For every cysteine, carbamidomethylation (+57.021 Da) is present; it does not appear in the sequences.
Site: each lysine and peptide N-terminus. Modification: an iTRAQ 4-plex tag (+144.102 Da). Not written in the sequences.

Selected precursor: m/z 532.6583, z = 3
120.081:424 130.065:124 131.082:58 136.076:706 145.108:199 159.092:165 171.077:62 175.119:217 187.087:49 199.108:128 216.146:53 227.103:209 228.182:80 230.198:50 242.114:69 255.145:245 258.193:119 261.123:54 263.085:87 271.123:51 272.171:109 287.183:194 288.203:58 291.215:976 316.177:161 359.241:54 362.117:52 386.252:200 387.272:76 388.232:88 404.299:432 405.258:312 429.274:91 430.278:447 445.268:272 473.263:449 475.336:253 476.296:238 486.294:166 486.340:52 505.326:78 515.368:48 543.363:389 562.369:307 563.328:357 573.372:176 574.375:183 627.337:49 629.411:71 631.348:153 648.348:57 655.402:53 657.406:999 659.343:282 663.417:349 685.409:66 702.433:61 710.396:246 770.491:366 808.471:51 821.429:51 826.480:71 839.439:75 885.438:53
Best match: ITALNLYTSAIK
Estimated confidence: 99%
Modifications: only the fixed ones | Formula: C68[13C]6H126N16[15N]2O20 | Theoretical neutral mass: 1594.9538 Da | Matched intensity: 48% | Backbone bonds with an ion: 11 of 11 | Protein match: Leucine-rich repeat and death domain-containing protein 1 (Lrrd1, Q8C0R9) | Location: 841-852 | Observed mass: 1594.953 Da | Order taken from the database: none
Identified fragments:
136.076	imm(Y)
145.108	tag ion
230.198	a_1
258.193	b_1
291.215	y_1
359.241	b_2
387.272	y_2-NH3
404.299	y_2
430.278	b_3
475.336	y_3
515.368	a_4
543.363	b_4
562.369	y_4
629.411	a_5
657.406	b_5
663.417	y_5
770.491	b_6
808.471	y_6-H2O
826.480	y_6

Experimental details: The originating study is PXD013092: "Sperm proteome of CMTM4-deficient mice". Organism(s): Mus musculus. Recorded for this sample: material: sperm; itraq mix: Cmtm4 knockout and wild type. Enzyme: trypsin. Instrument: Q Exactive.